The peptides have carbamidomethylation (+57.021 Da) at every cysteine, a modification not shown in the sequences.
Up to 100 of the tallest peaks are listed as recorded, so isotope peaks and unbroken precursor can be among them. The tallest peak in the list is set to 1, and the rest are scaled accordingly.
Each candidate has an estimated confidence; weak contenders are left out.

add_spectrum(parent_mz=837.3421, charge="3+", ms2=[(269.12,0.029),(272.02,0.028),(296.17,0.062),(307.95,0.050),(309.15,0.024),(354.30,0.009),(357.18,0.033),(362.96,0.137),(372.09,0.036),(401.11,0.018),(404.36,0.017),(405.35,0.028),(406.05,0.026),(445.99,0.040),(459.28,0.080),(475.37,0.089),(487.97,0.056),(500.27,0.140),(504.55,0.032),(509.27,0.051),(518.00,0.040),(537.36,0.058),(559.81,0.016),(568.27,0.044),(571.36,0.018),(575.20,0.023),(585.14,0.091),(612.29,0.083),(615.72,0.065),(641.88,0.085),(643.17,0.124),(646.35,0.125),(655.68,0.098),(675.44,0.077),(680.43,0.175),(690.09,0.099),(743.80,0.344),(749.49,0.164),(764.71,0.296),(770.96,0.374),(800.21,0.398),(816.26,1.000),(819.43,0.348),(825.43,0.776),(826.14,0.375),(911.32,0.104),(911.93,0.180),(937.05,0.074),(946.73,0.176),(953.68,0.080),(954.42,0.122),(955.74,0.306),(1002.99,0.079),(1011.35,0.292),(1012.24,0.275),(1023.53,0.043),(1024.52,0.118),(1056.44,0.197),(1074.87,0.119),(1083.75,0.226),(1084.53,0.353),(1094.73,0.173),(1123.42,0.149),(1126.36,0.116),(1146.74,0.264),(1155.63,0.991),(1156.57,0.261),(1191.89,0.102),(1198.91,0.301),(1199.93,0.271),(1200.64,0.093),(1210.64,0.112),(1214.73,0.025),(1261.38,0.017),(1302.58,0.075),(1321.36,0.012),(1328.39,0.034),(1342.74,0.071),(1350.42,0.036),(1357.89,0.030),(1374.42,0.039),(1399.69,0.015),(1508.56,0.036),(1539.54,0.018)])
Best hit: ISGSGSNSDM(+15.99)M(+15.99)ENSKEEGTSSSEK, probability 0.99
Modified residues: oxidation on M10 and oxidation on M11
Calculated mass: 2509.0068 Da
Mass error: -0.9 ppm
Matched intensity: 22%
Protein's organism: Homo sapiens
Precursor neutral mass: 2509.004 Da
Order not fixed by the main ion series: G3-S4, G5-S6, D9-E12, S14-G18, S22-K24
Assignments:
y5^2+: 269.12
y3: 362.96
y5: 537.36
b7-H2O or y11^2+: 585.14
y12^2+: 641.88
b8: 690.09
y16^2+: 911.32
b18^2+: 937.05
y17^2+: 954.42
y18^2+: 1011.35
y20^2+: 1083.75
y22^2+: 1155.63
y23^2+: 1198.91
b13: 1342.74

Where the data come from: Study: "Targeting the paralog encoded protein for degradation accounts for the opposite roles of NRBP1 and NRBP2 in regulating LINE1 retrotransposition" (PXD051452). Source species: Homo sapiens. Sample details: strain: MCF-7; material: cells; extract: immunoprecipitate, in-gel trypsin digest. Protein cleavage by trypsin. Fragment masses are of low resolution, good to about 0.5 m/z.